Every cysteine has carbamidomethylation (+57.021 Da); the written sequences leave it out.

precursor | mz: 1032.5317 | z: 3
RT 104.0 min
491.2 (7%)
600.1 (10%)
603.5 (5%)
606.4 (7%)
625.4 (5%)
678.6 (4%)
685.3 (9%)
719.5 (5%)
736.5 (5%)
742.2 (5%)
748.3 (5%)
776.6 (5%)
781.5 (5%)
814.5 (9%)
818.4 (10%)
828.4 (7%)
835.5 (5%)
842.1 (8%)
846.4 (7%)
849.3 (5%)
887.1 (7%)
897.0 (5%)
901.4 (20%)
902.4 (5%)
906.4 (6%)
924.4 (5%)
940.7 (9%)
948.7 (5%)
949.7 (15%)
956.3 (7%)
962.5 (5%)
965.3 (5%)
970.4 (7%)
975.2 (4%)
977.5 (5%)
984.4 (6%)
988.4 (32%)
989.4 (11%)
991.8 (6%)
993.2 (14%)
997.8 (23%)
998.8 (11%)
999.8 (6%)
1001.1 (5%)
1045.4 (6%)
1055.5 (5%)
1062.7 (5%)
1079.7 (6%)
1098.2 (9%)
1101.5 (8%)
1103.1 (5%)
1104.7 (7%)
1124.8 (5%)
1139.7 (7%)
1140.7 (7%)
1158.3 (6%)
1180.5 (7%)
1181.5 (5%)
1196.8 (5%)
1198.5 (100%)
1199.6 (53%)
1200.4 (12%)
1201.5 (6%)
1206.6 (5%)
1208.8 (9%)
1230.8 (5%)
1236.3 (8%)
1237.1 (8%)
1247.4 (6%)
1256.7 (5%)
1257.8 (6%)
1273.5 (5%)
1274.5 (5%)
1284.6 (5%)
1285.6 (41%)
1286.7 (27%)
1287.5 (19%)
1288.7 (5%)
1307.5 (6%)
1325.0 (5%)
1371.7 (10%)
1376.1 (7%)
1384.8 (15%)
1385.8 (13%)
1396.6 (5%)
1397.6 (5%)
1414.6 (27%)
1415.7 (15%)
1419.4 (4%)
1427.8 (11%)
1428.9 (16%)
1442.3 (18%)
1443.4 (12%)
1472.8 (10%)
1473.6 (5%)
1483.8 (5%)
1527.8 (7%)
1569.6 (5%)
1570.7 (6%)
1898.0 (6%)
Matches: {"VIDPVTGK(+8.01)PCAGTTYLESPLSSETTQLSK(+8.01)": "firm"}
Mods: a heavy SILAC label on K8 and a heavy SILAC label on K29
Monoisotopic mass: 3094.5715 Da
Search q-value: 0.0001
Protein's organism: Homo sapiens
Neutral mass: 3094.573 Da
Order not shown by the fragments: V1-I2, P4-T6, G7-K8, P9-Y15, T25-L27, S28-K29
Labelled peaks: 685.3 is y6+; 814.5 is y7+; 901.4 is y8+; 988.4 is y9+; 1101.5 is y10+; 1198.5 is y11+; 1285.6 is y12+; 1414.6 is y13+; 1527.8 is y14+; 1139.7 is y21++; 1384.8 is y26++; 1442.3 is y27++; 625.4 is b6+; 818.4 is b8+; 1898.0 is b18+; 949.7 is b18++; 997.8 is b19++; 1098.2 is b21++; 1256.7 is b24++; 1427.8 is b27++; 970.4 is y9-H2O+; 1180.5 is y11-H2O+; 1396.6 is y13-H2O+; 940.7 is b18-H2O++; 902.4 is y8+ isotope; 989.4 is y9+ isotope; 1199.6 is y11+ isotope; 1415.7 is y13+ isotope

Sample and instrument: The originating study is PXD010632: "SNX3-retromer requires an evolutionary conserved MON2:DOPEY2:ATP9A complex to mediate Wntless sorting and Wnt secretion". Sample from Homo sapiens. SILAC-labelled (light/medium/heavy) RPE-1 cells lysed in NP40 buffer; GFP nanotrap immunoisolation; pooled beads eluted in LDS buffer; SDS-PAGE separation; LC-MS/MS on LTQ Orbitrap Velos. Sample details: strain: RPE-1; material: cell lysate; extract: GFP nanotrap immunoprecipitation; silac channels: GFP (light), GFP-SNX3 (medium), GFP-SNX12 (heavy). Cleavage enzyme: trypsin. MS2 spectra: CID, acquired on LTQ Orbitrap Velos. Fragment m/z values are accurate only to about 0.5.